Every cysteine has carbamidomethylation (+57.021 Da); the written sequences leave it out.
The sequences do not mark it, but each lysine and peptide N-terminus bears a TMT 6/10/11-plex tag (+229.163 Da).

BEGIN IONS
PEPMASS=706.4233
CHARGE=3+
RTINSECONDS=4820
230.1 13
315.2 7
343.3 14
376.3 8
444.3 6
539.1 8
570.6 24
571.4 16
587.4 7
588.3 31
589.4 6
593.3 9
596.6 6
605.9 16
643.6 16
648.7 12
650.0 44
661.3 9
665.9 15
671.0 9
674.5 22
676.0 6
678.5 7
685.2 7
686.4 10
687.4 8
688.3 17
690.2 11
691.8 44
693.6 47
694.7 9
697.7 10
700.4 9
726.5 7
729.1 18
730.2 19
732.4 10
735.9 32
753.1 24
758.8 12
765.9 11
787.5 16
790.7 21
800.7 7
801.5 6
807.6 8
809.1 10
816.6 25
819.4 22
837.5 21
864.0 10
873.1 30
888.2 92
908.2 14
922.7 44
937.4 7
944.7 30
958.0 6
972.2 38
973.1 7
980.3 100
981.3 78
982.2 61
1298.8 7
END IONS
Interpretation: ITGCASPGKTVTIVVR
Chance of being right: 99%
Chemical formula: C87[13C]8H167N23[15N]2O26S
Precursor error: +1.7 ppm
Intensity explained: 42%
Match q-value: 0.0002
Peak identities:
587.4: y_5+
686.4: y_6+
787.5: y_7+
1298.8: y_10+
650.0: y_10++
693.6: y_11++
729.1: y_12++
809.1: y_13++
837.5: y_14++
888.2: y_15++
343.3: b_1+
444.3: b_2+
661.3: b_4+
732.4: b_5+
819.4: b_6+
665.9: b_9++
765.9: b_11++
816.6: b_12++
873.1: b_13++
922.7: b_14++
972.2: b_15++
807.6: b_12-H2O++
864.0: b_13-H2O++
315.2: a_1+
700.4: precursor-H2O+++

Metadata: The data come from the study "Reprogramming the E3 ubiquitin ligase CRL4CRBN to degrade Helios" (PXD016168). Species of origin: Homo sapiens. Conditions of this sample: run type: fraction series; strain: Jurkat; material: cells; health: T-cell acute lymphoblastic leukemia cell line; time: 4 hours; tmt channels: vehicle (DMSO) x3, ALV1 1 µM, ALV2 1 µM; fraction: 4. The protease here was trypsin. Instrument: Orbitrap Fusion Lumos; fragmentation: CID. Fragment m/z values are accurate only to about 0.5.